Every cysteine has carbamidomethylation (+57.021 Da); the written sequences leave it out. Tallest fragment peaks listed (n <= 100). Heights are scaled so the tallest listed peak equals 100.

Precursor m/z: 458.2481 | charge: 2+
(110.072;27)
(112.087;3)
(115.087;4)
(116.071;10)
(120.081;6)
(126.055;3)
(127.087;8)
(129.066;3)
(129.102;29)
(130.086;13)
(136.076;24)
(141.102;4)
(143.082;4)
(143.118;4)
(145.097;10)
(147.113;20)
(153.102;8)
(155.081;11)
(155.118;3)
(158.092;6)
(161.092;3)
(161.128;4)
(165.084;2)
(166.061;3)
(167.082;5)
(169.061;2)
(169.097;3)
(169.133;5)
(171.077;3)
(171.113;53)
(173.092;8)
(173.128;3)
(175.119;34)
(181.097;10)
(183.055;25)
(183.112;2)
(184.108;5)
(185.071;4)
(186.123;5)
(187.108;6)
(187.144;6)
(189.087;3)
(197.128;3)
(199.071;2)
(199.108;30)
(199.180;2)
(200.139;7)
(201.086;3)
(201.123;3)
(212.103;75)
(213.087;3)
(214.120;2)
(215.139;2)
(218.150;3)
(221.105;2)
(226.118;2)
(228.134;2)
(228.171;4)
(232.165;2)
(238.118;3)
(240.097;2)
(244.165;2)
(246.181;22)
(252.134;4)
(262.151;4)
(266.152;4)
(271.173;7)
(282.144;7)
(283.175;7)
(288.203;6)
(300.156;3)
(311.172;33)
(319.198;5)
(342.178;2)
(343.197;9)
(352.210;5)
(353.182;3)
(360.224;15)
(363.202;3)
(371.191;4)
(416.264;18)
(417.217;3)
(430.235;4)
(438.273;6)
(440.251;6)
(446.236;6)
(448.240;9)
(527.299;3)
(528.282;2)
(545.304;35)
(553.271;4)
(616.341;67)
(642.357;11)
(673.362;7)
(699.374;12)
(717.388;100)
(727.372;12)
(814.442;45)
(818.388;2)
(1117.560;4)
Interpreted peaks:
- y1, 175.119
- y2, 288.203
- y3, 416.264
- y4, 545.304
- y5, 616.341
- y6, 717.388
- y7, 814.442
- b2, 199.108
- b3, 300.156
- b4, 371.191
- y1-NH3, 158.092
- y2-NH3, 271.173
- y4-H2O, 527.299
- y4-NH3, 528.282
- y6-H2O, 699.374
- b2-H2O, 181.097
- b3-H2O, 282.144
- b4-H2O, 353.182
- a2, 171.113
- a4, 343.197
- internal TA-CO, 145.097
- internal TA-H2O, 155.081
- internal TA, 173.092
- internal AE, 201.086
- R-NH3 immonium, 112.087
Sequence: TPTAEQLR (0.99)
Formula: C38H66N12O14
Error: -0.5 ppm
Bond coverage: 7 of 7
Order not fixed by the main ion series: none

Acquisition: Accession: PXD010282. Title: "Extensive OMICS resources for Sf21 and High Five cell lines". Species in the dataset: Spodoptera frugiperda and Trichoplusia ni. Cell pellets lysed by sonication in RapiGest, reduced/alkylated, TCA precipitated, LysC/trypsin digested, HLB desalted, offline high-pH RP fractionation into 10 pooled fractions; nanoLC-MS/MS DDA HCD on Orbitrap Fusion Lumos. Recorded for this sample: strain: Sf21; material: cells; extract: tryptic peptides, high pH reversed-phase prefractionated; method: MaxQuant Andromeda peak list, HCD FTMS. Enzyme: trypsin. Charge deconvolution was applied to those fragments whose charge was readable.